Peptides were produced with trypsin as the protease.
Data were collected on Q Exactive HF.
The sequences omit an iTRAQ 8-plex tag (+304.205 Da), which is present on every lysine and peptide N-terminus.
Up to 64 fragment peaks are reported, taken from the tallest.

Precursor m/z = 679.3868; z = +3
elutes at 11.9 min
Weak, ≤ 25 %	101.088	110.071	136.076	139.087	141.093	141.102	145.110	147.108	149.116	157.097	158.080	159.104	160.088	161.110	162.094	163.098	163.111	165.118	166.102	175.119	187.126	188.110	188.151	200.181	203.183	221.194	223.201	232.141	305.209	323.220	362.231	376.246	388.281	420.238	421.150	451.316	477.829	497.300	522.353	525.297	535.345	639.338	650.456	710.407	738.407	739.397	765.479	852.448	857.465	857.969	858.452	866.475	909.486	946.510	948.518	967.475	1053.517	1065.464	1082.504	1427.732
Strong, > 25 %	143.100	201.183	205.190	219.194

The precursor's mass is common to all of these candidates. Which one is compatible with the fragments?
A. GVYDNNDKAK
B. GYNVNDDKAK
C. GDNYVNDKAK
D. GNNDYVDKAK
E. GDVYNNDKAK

Candidate B. Counting the matched b and y ions gives 8 for A, 11 for B, 7 for C, 7 for D and 8 for E.

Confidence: secure, 99%
Fragment annotation: y1+ at 451.316, b1+ at 362.231, b3+ at 639.338, cleaved tag at 305.209, y2+ at 522.353, b2+ at 525.297, b7+ at 1082.504, y3++ at 477.829, b6+ at 967.475, a2+ at 497.300, b4+ at 738.407, y4++ at 535.345, immonium Y at 136.076, b5+ at 852.448, a4+ at 710.407, b7-NH3+ at 1065.464